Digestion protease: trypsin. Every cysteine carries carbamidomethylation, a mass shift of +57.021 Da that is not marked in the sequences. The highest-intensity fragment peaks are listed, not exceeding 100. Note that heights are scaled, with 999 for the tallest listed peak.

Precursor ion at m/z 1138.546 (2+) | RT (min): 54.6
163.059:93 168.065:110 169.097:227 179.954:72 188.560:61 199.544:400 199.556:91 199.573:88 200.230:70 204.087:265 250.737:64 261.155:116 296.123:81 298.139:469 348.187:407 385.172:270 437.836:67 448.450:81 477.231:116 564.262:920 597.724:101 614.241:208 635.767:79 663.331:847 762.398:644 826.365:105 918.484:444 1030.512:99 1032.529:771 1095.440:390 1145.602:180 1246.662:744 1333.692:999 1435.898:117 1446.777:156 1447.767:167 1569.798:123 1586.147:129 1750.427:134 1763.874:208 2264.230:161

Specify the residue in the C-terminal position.
K, that is, lysine.

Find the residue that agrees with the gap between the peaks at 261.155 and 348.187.
The spacing of 87.032 matches serine (S), whose residue mass is 87.032.

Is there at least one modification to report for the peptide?
None to report.

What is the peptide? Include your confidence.
DTPAESNDLSTINGVVVSESGGK
Certainty: 0.99
Runners-up: -

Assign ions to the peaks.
{"int. PA": 169.10, "y_3": 261.16, "b_3-H2O": 296.12, "int. PAE": 298.14, "y_4": 348.19, "b_4": 385.17, "y_5": 477.23, "y_6": 564.26, "int. PAESND": 614.24, "y_7": 663.33, "y_8": 762.40, "y_10": 918.48, "y_21(2+)": 1030.51, "y_11": 1032.53, "y_13": 1246.66, "y_14": 1333.69, "y_15": 1446.78}